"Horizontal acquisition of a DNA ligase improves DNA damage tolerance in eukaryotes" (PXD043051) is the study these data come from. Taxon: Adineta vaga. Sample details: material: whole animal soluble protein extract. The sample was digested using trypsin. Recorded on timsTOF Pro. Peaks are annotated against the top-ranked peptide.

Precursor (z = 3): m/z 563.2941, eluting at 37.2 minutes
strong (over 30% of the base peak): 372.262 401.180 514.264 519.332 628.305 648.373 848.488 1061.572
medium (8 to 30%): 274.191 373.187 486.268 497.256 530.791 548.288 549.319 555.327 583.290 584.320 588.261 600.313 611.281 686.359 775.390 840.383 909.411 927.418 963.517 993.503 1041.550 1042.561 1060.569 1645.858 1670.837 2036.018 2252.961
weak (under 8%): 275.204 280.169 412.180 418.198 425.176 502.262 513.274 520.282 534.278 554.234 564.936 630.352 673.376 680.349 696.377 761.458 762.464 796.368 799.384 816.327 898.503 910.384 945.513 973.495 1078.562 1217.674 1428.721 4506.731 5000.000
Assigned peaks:
y2+: 275.20
y3+: 372.26
a3+: 373.19
b3+: 401.18
b7-NH3++: 412.18
a4+: 486.27
b4+: 514.26
y4+: 519.33
y9++: 530.79
a5+: 600.31
b5-NH3+: 611.28
b5+: 628.31
y5+: 648.37
y6+: 761.46
b7+: 840.38
y7+: 848.49
b8-H2O+: 909.41
b8-NH3+: 910.38
b8+: 927.42
y8-H2O+: 945.51
y8+: 963.52
y9-H2O+: 1042.56
y9+: 1060.57
Suggested sequence: RDEINPDSLEFPKK - 99%
Modified residues: none | Chemical formula: C74H118N20O25 | Calculated mass: 1686.8577 Da | Error: +1.6 ppm | Share of listed intensity explained: 61% | Bond coverage: 10 of 13